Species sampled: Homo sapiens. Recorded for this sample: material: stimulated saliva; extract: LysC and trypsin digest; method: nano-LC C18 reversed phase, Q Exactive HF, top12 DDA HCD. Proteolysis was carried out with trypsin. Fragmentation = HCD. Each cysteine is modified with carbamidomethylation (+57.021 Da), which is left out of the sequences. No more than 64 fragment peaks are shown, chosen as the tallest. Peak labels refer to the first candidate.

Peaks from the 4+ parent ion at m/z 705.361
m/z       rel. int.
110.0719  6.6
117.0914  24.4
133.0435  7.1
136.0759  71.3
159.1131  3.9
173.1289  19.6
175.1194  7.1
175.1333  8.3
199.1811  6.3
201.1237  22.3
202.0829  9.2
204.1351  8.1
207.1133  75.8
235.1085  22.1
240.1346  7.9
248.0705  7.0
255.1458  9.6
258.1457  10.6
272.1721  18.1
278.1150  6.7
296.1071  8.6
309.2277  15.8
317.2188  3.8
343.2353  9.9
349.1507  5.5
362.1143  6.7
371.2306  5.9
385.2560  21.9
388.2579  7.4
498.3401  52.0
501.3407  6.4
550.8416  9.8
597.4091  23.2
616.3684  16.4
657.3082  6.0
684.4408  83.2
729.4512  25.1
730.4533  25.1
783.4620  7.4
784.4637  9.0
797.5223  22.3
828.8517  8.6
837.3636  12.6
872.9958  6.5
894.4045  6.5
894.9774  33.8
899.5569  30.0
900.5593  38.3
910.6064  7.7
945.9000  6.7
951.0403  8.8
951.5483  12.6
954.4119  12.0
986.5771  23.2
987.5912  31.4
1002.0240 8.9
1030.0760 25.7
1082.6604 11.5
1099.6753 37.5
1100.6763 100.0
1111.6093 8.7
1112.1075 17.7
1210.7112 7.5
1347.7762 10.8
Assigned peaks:
mz,ion
110.0719,Imm-H
133.0435,Imm-C(cam)
136.0759,Imm-Y
173.1289,LS-CO internal
175.1194,y1
201.1237,LS internal
202.0829,NS internal
207.1133,a2
235.1085,b2
248.0705,SC internal
255.1458,y2-NH3
272.1721,y2
278.1150,YN internal
349.1507,b3
362.1143,NSC internal
385.2560,y3
498.3401,y4
597.4091,y5
684.4408,y6
797.5223,y7
872.9958,y15++
910.6064,y8
945.9000,b17-NH3++
951.0403,y17++
951.5483,y17++ M+1
954.4119,b17++
1030.0760,y19++
1082.6604,y10
1111.6093,y20++
1112.1075,y20++ M+1
1210.7112,y11
1347.7762,y12
Top candidate: AYNSCYSAGVFHLHQGDILSVIIPR at M+1
Certainty: 0.90
Modified residues: only the fixed ones
Chemical formula: C127H193N35O36S
Theoretical neutral mass: 2816.4068 Da
Share of listed intensity explained: 53%
Backbone bonds with an ion: 17 of 24
Organism: Homo sapiens
Observed mass: 2817.415 Da (M+1 peak)
Order not fixed by the main ion series: A1-Y2, S4-C5, S7-A8, G9-V10, F11-L13, G16-D17